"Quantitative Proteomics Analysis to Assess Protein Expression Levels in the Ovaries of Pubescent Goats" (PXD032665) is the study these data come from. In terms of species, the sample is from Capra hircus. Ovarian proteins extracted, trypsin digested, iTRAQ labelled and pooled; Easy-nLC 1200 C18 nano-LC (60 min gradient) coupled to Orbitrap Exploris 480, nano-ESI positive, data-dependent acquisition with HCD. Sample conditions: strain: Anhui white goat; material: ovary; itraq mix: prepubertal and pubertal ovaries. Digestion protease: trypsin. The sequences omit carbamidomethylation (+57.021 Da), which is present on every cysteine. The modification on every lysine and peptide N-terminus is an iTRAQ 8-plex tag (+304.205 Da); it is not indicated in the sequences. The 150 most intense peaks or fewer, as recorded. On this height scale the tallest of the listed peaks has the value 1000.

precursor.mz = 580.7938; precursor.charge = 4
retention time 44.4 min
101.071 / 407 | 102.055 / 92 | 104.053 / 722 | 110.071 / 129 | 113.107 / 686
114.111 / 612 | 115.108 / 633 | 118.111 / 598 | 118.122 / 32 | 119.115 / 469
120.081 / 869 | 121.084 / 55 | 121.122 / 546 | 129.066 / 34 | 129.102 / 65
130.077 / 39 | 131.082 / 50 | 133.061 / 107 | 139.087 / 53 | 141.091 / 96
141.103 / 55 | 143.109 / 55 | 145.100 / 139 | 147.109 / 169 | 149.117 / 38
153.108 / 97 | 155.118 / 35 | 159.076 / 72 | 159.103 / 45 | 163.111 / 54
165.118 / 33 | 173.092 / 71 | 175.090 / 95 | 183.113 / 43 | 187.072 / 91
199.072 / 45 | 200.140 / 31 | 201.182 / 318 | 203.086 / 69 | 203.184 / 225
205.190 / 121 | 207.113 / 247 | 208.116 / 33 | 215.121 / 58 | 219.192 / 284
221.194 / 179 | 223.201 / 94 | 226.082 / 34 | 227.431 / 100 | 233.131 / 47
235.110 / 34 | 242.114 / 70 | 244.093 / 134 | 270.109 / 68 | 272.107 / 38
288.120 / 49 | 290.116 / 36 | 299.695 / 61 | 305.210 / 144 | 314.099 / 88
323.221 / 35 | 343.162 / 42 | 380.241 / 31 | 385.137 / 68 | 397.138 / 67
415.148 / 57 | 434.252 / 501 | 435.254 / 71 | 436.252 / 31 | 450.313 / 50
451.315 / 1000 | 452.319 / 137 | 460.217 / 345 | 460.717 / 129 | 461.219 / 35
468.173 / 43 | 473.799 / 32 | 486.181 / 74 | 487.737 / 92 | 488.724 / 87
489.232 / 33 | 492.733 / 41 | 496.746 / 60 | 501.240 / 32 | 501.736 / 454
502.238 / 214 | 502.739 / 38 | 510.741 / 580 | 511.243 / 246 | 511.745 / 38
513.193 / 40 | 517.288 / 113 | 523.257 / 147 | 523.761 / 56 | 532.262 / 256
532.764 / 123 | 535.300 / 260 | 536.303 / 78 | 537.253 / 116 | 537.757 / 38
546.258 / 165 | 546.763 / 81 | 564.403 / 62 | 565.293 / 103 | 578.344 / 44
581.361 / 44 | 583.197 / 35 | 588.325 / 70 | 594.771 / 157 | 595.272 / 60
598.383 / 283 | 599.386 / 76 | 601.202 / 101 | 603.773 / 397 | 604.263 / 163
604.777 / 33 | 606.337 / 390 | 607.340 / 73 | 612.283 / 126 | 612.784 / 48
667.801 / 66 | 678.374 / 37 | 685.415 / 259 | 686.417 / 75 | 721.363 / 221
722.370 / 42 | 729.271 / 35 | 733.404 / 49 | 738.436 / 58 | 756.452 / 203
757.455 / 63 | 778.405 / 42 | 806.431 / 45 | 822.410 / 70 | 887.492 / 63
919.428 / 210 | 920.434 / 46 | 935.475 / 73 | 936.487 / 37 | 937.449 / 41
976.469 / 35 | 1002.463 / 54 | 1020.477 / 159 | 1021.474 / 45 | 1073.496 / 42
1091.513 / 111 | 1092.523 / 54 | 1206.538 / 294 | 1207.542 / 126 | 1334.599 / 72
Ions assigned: Q immonium = 101.071, E immonium = 102.055, M immonium = 104.053, reporter ion = 113.107, reporter ion = 114.111, reporter ion = 115.108, reporter ion = 118.111, reporter ion = 118.122, reporter ion = 119.115, reporter ion = 121.122, D[-18.0106]TA internal = 270.109, MAS-H2O internal = 272.107, TAD internal = 288.120, MAS internal = 290.116, y2(2+) = 299.695, cleaved tag = 305.210, DTD[-18.0106] internal = 314.099, DQV internal = 343.162, b1 = 434.252, b1 M+1 = 435.254, y1 = 451.315, y1 M+1 = 452.319, b2-H2O = 517.288, b2 = 535.300, b2 M+1 = 536.303, a3 = 578.344, b3-H2O = 588.325, y2 = 598.383, y2 M+1 = 599.386, b3 = 606.337, b3 M+1 = 607.340, y3 = 685.415, y3 M+1 = 686.417, b4 = 721.363, b4 M+1 = 722.370, y4-H2O = 738.436, y4 = 756.452, y4 M+1 = 757.455, b5 = 822.410, y5 = 887.492, b6 = 919.428, b6 M+1 = 920.434, b7-H2O = 1002.463, b7 = 1020.477, b7 M+1 = 1021.474, b8-H2O = 1073.496, b8 = 1091.513, b8 M+1 = 1092.523, b9 = 1206.538, b9 M+1 = 1207.542, b10 = 1334.599
ID: ETADTD[-18.0106]TADQVMASFK 0.50; else ETADTDT[-18.0106]ADQVMASFK 0.30; else ETADT[-18.0106]DTADQVMASFK 0.05
The peaks do not settle the modification site.